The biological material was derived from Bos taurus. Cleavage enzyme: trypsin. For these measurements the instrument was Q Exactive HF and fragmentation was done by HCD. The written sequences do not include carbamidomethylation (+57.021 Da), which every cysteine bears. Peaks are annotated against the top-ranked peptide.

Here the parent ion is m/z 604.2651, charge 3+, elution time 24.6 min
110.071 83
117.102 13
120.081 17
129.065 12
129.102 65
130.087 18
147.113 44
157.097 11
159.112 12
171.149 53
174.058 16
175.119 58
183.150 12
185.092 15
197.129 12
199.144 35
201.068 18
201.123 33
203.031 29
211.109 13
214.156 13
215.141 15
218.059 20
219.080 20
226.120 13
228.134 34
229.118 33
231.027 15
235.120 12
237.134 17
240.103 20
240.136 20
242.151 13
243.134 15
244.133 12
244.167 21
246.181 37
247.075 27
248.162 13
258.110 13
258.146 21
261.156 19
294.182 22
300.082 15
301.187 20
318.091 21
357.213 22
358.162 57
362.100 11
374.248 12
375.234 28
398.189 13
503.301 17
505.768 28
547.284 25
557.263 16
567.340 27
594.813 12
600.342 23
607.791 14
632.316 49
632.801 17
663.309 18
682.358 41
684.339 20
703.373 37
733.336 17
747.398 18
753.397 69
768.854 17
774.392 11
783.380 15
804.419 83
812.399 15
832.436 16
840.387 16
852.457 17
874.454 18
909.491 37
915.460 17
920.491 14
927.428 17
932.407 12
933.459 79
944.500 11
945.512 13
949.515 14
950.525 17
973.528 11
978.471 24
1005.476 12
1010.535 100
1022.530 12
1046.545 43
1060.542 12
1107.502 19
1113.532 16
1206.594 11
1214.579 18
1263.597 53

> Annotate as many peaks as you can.
175.119	y1
374.248	y3
503.301	y4
703.373	y6
804.419	y7
933.459	y8
1046.545	y9
1206.594	y10
1263.597	y11
840.387	y15^2+
247.075	b2
362.100	b3
915.460	y8-18
219.080	a2

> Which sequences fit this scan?
MDDSVGCLETAEEAKR
Conf.: 0.90
Other candidates: -

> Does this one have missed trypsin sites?
1 left uncut: after K15.